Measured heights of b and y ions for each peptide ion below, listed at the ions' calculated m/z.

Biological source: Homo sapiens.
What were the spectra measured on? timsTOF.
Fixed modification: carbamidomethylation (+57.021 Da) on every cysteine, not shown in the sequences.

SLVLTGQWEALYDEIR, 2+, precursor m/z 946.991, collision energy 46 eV
300.192	74	b3
417.246	42	y3
514.324	100	b5
532.273	15	y4
571.345	36	b6
695.336	64	y5
808.420	22	y6
879.457	45	y7
1008.500	7	y8
1480.707	53	y12

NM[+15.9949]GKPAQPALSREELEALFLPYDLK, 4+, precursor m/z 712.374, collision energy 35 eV
262.086	52	b2
318.174	49	y5++
635.340	67	y5
743.350	58	b7
748.424	92	y6
819.917	100	b15++
884.438	50	b16++
895.492	42	y7
919.957	58	b17++
976.499	52	b18++
1004.044	47	y17++
1116.599	42	y19++
1366.720	8	y24++

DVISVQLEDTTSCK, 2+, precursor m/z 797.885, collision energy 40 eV
215.103	77	b2
328.187	93	b3
415.219	31	b4
495.223	68	y4
514.287	63	b5
596.271	72	y5
711.298	41	y6
755.430	88	b7
840.340	81	y7
953.424	10	y8
1081.483	100	y9
1267.583	46	y11

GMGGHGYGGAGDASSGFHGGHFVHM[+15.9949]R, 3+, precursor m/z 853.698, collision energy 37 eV
440.171	21	b5
497.193	100	b6
705.350	32	y5
771.855	71	y14++
829.368	48	y15++
842.409	55	y6
845.336	51	b10
859.342	57	b20++
899.430	55	y7
1251.532	33	y25++

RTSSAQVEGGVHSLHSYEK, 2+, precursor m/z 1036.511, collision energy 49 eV
439.219	72	y3
503.257	99	b5
526.251	100	y4
663.310	86	y5
776.394	65	y6
859.427	49	b8
1072.538	69	b11
1209.597	43	b12

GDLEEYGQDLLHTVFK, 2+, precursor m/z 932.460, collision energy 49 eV
286.140	37	b3
393.250	52	y3
415.182	39	b4
494.297	41	y4
544.225	22	b5
631.356	100	y5
707.288	78	b6
744.440	63	y6
857.524	69	y7
1120.479	33	b10
1157.631	35	y10
1320.695	44	y11

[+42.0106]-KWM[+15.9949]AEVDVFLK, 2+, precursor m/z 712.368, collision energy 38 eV
407.265	83	y3
506.334	89	y4
621.361	62	y5
803.376	73	b6
918.403	11	b7
920.509	100	y8
1017.471	40	b8
1067.544	83	y9
1253.623	30	y10

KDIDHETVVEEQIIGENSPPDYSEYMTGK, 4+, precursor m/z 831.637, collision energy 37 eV
305.182	39	y3
357.213	41	b3
436.222	58	y4
583.788	100	b10++
644.282	78	y11++
648.309	49	b11++
712.339	15	b12++
728.328	34	y6
815.360	47	y7
825.423	33	b14++
938.458	20	b8
978.424	45	y8
1018.992	31	b18++
1037.526	24	b9
1166.569	38	b10
1190.503	39	y10
1287.556	49	y11

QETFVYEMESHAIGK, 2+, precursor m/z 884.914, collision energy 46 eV
506.225	41	b4
525.314	100	y5
605.293	56	b5
612.346	29	y6
872.429	53	y8

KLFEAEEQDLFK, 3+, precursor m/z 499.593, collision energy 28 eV
294.181	53	y2
389.255	100	b3
407.265	75	y3
518.297	85	b4
522.292	48	y4
589.334	48	b5
650.351	53	y5
718.377	59	b6
779.393	55	y6
908.436	32	y7
979.473	83	y8
1090.505	40	b9

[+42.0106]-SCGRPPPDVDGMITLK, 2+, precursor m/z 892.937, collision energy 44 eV
361.245	97	y3
474.329	100	y4
662.391	62	y6
697.309	49	b6
1123.484	59	b10
1180.505	69	b11
1282.671	29	y12